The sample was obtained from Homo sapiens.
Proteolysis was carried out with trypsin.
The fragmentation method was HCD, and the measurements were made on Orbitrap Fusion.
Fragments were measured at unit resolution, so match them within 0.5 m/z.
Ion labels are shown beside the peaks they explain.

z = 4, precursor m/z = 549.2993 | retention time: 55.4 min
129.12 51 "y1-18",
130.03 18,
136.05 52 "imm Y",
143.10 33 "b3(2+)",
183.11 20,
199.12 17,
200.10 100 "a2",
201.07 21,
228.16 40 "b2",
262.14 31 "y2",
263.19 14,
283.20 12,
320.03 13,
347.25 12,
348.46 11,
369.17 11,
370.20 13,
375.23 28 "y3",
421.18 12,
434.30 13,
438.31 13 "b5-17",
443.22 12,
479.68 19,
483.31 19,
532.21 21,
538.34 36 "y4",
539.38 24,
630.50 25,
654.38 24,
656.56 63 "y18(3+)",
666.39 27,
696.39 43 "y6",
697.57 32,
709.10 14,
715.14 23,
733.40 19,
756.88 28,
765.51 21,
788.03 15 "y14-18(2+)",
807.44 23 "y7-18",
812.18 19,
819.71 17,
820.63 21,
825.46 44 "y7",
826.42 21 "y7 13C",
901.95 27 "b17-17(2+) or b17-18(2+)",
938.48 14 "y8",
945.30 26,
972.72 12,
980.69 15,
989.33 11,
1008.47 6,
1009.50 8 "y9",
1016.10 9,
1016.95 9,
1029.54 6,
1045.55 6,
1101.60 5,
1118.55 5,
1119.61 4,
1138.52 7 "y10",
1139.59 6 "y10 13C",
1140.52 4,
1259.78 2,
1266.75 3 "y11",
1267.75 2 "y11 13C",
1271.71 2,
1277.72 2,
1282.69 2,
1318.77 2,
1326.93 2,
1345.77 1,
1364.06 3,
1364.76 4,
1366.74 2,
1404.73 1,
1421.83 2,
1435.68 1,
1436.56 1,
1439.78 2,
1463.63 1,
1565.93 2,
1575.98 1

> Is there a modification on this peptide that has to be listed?
None.

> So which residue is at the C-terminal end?
Lysine, i.e. K.

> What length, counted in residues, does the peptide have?
It has 20 residues.

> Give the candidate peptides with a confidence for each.
  NIGLGFKTPKEAIEGTYIDK | high, 99%

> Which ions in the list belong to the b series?
b2 and b3.

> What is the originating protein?
Small ribosomal subunit protein uS17 (RPS11, P62280), residues 39 to 58.

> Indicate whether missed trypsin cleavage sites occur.
missed=2; after K7 and K10.

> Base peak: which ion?
m/z 200.10: a2, the first 2 residues (NI), charge 1+, minus CO.